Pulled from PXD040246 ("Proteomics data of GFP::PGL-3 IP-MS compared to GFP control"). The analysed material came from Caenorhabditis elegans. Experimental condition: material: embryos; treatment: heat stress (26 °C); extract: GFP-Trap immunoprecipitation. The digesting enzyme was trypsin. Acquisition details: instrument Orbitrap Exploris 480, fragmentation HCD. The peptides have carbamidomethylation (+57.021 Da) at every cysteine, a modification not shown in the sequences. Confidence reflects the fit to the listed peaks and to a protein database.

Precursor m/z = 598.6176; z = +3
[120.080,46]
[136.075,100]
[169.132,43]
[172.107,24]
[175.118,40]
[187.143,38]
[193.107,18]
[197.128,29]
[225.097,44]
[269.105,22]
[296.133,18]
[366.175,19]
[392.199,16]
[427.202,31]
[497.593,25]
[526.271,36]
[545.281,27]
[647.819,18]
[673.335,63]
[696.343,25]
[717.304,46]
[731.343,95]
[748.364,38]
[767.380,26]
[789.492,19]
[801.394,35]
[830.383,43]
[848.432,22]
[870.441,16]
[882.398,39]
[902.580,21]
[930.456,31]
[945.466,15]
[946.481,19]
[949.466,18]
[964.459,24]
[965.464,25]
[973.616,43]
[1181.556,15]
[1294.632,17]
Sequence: HMFTAELYQFVHDR (prob. 99%)
Modified residues: none; Formula: C82H116N22O22S; Precursor mass error: -2.5 ppm; Intensity explained: 41%; Cleavages seen: 8 of 13; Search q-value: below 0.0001; Source protein: Ubiquitin carboxyl-terminal hydrolase 7 (math-33, Q7JKC3); Protein positions: 583-596; Order not shown by the fragments: H1-M2, F3-E6, H12-D13
Fragment ions: Imm-F at 120.080; Imm-Y at 136.075; y1 at 175.118; b2 at 269.105; y6-H2O++ at 392.199; y3 at 427.202; y4 at 526.271; y5 at 673.335; b6 at 717.304; y6 at 801.394; b7 at 830.383; y7 at 964.459; y7 iso1 at 965.464